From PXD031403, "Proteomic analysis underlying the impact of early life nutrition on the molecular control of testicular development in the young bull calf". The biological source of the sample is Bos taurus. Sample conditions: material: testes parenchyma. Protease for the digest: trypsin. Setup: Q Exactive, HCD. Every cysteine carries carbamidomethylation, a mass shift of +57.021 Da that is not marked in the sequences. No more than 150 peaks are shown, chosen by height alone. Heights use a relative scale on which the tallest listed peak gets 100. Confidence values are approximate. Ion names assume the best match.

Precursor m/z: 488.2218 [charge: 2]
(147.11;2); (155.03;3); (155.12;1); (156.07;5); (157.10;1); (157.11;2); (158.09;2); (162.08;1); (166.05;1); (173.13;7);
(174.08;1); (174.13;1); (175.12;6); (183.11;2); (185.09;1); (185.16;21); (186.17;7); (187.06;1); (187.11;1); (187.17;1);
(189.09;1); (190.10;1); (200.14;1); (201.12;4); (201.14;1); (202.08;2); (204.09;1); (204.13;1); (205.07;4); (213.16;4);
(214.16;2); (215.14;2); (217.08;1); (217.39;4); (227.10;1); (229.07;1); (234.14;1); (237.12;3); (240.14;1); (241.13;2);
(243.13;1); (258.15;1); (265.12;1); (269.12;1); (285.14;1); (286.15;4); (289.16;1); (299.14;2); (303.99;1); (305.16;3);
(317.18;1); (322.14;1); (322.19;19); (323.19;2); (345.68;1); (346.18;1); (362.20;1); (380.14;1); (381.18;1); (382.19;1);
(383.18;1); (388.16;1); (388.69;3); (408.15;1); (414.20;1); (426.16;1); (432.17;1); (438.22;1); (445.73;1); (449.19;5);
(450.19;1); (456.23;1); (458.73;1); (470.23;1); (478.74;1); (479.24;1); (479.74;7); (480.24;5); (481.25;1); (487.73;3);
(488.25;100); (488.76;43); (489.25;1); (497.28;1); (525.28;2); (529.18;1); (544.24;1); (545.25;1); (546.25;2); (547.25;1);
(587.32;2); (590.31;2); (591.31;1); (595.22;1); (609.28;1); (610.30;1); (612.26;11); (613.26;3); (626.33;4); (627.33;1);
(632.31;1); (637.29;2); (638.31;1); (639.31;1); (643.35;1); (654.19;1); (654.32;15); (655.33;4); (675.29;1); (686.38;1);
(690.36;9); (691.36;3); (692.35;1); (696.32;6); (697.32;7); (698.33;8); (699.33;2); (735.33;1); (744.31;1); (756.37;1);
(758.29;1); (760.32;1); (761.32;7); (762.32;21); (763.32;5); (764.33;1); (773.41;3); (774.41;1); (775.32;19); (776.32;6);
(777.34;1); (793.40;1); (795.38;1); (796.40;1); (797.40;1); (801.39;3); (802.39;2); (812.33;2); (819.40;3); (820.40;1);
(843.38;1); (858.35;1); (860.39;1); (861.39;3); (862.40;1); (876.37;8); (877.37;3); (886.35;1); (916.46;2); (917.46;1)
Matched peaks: 175.12 [y1+ +R] | 289.16 [y2+ +N] | 449.19 [y3+ +C] | 612.26 [y4+ +Y] | 775.32 [y5+ +Y] | 388.16 [y5++] | 876.37 [y6+ +T] | 201.12 [b2+ +VT] | 157.11 [y1-H2O+] | 158.09 [y1-NH3+] | 432.17 [y3-NH3+] | 758.29 [y5-NH3+] | 858.35 [y6-H2O+] | 183.11 [b2-H2O+] | 346.18 [b3-H2O+] | 173.13 [a2+] | 174.13 [a2+ isotope] | 450.19 [y3+ isotope] | 613.26 [y4+ isotope] | 776.32 [y5+ isotope] | 877.37 [y6+ isotope]
Best candidate: VTYYCNR
Assignment confidence: 99%
Lower-ranked matches: nothing close
Mods: only the fixed ones
Elemental formula: C42H62N12O13S
Calculated monoisotopic mass: 974.4280 Da
Mass error: +1.1 ppm
Intensity explained: 16%
Cleavages seen: 6 of 6
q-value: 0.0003
Measured neutral mass: 974.429 Da
Further peaks fit a co-eluting peptide: REPAAEFR, charge 2, m/z 488.26; its peaks: 286.15 [b2+] | 322.19 [y2+] | 525.28 [b5+] | 654.32 [b6+] | 690.36 [y6+] | 801.39 [b7+] | 819.40 [y7+]